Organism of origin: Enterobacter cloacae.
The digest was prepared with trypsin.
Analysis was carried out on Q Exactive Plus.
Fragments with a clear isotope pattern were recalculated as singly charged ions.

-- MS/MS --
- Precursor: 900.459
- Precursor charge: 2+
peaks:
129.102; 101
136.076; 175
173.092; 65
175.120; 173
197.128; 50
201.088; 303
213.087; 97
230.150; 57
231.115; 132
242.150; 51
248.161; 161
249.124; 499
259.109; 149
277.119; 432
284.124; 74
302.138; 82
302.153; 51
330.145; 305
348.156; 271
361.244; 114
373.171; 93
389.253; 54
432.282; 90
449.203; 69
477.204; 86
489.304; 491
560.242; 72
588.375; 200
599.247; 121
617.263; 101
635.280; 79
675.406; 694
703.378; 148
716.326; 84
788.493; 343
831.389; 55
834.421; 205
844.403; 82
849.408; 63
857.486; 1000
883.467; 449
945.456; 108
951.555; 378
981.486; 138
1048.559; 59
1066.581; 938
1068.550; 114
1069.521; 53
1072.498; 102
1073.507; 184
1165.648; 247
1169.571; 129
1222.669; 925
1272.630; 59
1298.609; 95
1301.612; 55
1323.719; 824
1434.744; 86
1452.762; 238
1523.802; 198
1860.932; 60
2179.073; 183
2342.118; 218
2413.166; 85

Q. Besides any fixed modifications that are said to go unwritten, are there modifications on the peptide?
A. No, none.

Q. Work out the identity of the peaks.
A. {"y(2) +TK": 248.161, "y(3) +L": 361.244, "y(4) +A": 432.282, "y(5) +G": 489.304, "y(6) +V": 588.375, "y(7) +S": 675.406, "y(8) +I": 788.493, "y(9) +Y": 951.555, "y(10) +D": 1066.581, "y(11) +V": 1165.648, "y(12) +G": 1222.669, "y(13) +T": 1323.719, "y(14) +E": 1452.762, "y(15) +A": 1523.802, "b(2) +EF": 277.119, "b(3) +A": 348.156, "b(4) +E": 477.204, "y(1)-H2O": 129.102, "y(2)-H2O": 230.150, "y(14)-H2O": 1434.744, "b(2)-H2O": 259.109, "b(3)-H2O": 330.145, "b(5)-H2O": 560.242, "b(6)-H2O": 617.263, "b(7)-H2O": 716.326, "a(2)": 249.124, "a(4)": 449.203, "int AE-CO": 173.092, "int AE": 201.088, "int GAL": 242.150, "int AET-H2O": 284.124, "int AET": 302.138, "int TGVD": 373.171, "immonium Y": 136.076}

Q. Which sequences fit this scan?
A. EFAETGVDYISVGALTK - 99%